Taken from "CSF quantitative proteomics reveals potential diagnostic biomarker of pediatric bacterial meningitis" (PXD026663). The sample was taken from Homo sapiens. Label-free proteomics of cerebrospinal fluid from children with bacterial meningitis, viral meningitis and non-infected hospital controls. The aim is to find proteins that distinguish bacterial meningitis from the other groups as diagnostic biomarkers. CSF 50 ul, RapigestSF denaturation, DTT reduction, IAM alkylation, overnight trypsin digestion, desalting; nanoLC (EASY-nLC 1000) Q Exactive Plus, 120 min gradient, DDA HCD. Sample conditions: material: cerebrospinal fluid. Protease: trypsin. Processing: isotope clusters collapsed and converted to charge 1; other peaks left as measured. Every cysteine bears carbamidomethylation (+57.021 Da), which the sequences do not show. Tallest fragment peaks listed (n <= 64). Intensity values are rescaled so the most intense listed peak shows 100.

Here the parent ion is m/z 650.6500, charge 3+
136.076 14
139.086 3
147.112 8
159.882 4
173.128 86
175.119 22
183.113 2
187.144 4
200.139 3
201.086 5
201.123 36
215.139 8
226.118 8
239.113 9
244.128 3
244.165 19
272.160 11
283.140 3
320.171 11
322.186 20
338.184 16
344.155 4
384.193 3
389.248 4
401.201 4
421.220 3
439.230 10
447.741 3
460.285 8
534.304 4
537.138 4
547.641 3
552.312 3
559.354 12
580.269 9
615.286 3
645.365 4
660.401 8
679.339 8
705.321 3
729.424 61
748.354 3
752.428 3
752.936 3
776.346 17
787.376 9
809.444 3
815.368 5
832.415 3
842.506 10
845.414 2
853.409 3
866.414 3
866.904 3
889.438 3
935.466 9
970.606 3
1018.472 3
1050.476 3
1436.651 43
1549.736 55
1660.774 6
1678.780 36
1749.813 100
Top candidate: unidentified